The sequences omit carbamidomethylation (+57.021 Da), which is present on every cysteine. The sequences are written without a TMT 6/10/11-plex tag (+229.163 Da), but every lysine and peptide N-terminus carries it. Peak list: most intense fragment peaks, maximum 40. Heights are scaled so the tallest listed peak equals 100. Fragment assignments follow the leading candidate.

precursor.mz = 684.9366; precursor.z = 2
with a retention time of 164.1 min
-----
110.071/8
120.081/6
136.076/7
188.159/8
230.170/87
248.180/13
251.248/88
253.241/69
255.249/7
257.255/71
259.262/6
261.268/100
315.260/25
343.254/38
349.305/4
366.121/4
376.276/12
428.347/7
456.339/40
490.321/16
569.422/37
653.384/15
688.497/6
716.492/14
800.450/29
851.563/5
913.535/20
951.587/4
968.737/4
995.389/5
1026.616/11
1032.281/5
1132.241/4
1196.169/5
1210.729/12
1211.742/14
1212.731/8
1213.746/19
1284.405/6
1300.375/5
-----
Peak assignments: 230.17 [whole tag], 456.34 [b2], 343.25 [b1], 569.42 [b3], 800.45 [y4], 315.26 [a1], 913.54 [y5], 490.32 [y2], 653.38 [y3], 716.49 [b4], 376.28 [y1], 1026.62 [y6], 428.35 [a2], 136.08 [imm(Y)], 120.08 [imm(F)], 688.50 [a4]
Ranked matches: {"LILFYNK": 0.99}
Elemental formula: C62[13C]8H111N11[15N]2O14 | Explained intensity: 44% | Backbone bonds with an ion: 6 of 6 | Observed mass: 1367.859 Da | Residues the ladder does not order: none

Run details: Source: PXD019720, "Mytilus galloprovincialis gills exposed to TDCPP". The origin of the sample is Mytilus galloprovincialis. Recorded for this sample: run type: fraction series; material: gills; mixed conditions: control, solvent control (acetone) and TDCPP 10 µg/L at 7 and 28 days; extract: high pH reversed-phase peptide fraction; fraction: fraction 8. The peptides result from digestion with trypsin. Measured on LTQ Orbitrap Elite.